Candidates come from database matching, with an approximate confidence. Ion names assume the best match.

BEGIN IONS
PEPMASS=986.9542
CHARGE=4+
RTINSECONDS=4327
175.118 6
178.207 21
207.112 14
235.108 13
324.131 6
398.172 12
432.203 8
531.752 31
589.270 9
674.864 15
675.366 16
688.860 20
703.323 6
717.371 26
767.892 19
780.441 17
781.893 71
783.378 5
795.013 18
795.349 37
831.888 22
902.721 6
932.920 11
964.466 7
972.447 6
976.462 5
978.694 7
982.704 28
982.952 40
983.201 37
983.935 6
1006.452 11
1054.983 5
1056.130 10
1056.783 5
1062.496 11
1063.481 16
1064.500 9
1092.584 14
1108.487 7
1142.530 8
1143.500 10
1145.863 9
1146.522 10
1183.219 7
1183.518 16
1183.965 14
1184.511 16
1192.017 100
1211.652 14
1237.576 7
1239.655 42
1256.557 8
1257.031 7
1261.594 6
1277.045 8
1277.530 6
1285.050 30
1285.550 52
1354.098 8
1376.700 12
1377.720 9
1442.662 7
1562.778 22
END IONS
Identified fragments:
175.12	y1
207.11	a2
235.11	b2
324.13	int(HGE)
398.17	b3
432.20	y3
531.75	y8²⁺
589.27	y9²⁺
688.86	b11²⁺
703.32	y11²⁺
717.37	b12²⁺
780.44	b6
781.89	b13²⁺
795.01	y19³⁺
795.35	y19³⁺ iso1
831.89	y13²⁺
902.72	y22³⁺
932.92	y15²⁺
982.70	prec-NH3⁴⁺
982.95	prec-NH3⁴⁺ iso1
983.20	prec-NH3⁴⁺ iso2
1006.45	y16²⁺
1062.50	y8
1063.48	y17²⁺
1092.58	b9
1143.50	y18²⁺
1183.22	y29³⁺
1192.02	y19²⁺
1211.65	a10
1237.58	y30³⁺
1239.66	b10
1261.59	b21-H2O²⁺
1285.05	y21²⁺
1285.55	y21²⁺ iso1
1562.78	b13
Suggested sequence: YAYLLRPSQFHGEPC(cam)NFSDKEVEDC(cam)VTNRPC(cam)R, probability 99%
Modified residues: carbamidomethylation on C15, carbamidomethylation on C25 and carbamidomethylation on C31
Explained intensity: 73%
Backbone bonds with an ion: 18 of 31
Protein: Complement component C8 beta chain (C8B, A0A1D5RJJ1)
Protein's organism: Macaca mulatta

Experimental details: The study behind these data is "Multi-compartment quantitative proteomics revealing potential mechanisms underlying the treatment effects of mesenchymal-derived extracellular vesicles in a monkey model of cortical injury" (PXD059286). The specimen is from Macaca mulatta. Conditions of this sample: material: depleted plasma; health: cortical injury of primary motor cortex; time: 14 days after injury (before second infusion). The digestion used trypsin. Fragment spectra were generated by HCD and measured on Orbitrap Fusion Lumos.